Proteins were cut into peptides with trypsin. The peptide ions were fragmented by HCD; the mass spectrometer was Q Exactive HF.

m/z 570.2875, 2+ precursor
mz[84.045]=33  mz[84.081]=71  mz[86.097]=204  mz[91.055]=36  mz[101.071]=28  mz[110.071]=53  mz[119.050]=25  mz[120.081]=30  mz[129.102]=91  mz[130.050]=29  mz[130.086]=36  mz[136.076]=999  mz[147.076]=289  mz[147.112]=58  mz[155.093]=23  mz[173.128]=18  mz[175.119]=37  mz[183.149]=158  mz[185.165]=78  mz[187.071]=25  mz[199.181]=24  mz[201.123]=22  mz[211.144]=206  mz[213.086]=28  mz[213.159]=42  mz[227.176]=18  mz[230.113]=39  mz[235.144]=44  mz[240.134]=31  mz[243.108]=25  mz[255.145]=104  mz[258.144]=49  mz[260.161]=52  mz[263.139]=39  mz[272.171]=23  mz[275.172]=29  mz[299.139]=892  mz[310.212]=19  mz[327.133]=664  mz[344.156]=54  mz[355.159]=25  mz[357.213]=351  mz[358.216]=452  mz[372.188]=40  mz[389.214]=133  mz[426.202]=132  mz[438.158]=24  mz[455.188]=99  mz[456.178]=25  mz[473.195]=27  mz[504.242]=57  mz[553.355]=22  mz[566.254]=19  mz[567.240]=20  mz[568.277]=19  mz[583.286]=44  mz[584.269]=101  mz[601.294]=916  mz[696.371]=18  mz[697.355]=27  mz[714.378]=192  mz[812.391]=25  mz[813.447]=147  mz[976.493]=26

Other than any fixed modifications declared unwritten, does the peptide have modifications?
The answer is no.

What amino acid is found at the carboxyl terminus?
It is lysine (K).

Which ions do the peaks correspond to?
136.08 = Y immonium, 601.29 = y5, 299.14 = a2, 327.13 = b2, 211.14 = internal IP, 86.10 = L/I immonium, 714.38 = y6, 183.15 = internal IP-CO, 813.45 = y7, 389.21 = y3, 426.20 = b3, 584.27 = y5-NH3, 455.19 = internal PDNQ, 129.10 = y1-H2O, 185.17 = internal VI-CO, 84.08 = K-NH3 immonium, 147.11 = y1, 504.24 = y4, 258.14 = y2-NH3, 583.29 = y5-H2O, 235.14 = internal YV-CO, 213.16 = internal VI, 372.19 = y3-NH3, 263.14 = internal YV, 130.09 = y1-NH3, 84.05 = Q-NH3 immonium, 275.17 = y2, 213.09 = internal PD, 101.07 = Q immonium, 697.36 = y6-NH3, 243.11 = internal NQ, 310.21 = internal VIP, 696.37 = y6-H2O

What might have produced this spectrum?
YYVIPDNQK
Assignment confidence: 99%

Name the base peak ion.
m/z 136.076 is labelled Y immonium, which refers to the immonium ion of tyrosine.

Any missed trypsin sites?
No, none.

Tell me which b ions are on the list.
b2 and b3.

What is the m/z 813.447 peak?
The ion at m/z 813.447 is y7, corresponding to the last 7 residues (VIPDNQK), charge 1+.